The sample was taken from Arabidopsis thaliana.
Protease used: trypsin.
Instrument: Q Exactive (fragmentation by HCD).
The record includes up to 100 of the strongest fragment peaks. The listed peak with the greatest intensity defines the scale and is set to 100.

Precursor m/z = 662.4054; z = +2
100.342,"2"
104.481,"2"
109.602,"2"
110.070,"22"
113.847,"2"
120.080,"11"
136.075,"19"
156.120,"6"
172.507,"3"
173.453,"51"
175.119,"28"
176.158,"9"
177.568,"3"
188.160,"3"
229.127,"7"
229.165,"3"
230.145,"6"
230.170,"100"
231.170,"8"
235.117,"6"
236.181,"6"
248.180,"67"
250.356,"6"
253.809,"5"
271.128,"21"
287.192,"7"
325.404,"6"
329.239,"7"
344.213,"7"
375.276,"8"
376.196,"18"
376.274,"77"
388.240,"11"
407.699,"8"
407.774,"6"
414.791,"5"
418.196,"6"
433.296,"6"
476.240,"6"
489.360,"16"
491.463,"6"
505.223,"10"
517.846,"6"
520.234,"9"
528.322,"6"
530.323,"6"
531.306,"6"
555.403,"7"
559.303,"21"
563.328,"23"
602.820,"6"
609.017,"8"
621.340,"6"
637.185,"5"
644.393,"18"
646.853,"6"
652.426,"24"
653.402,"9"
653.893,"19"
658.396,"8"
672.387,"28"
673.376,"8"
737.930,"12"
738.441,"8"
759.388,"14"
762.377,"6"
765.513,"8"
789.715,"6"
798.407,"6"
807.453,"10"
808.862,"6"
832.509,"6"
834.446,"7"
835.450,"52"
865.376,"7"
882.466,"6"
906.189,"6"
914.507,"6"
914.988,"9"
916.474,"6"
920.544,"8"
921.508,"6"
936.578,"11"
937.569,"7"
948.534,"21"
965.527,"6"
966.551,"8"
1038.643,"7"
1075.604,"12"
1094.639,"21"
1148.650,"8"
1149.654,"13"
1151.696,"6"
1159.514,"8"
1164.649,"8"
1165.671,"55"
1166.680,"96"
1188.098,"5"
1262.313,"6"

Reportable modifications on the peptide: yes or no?
Yes. To be listed: a TMT 6/10/11-plex tag on the N-terminus and a TMT 6/10/11-plex tag on K8.

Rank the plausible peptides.
- [TMT6plex]-GTGNLYIK[TMT6plex], probability 99%

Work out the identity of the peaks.
m/z 376.274: y1
m/z 489.360: y2
m/z 652.426: y3
m/z 765.513: y4
m/z 936.578: y6
m/z 287.192: b1
m/z 388.240: b2
m/z 559.303: b4
m/z 672.387: b5
m/z 835.450: b6
m/z 948.534: b7
m/z 531.306: a4
m/z 644.393: a5
m/z 807.453: a6
m/z 920.544: a7
m/z 653.402: precursor-H2O++
m/z 653.893: precursor-NH3++
m/z 136.075: imm(Y)
m/z 230.170: tag ion

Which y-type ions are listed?
y1, y2, y3, y4 and y6.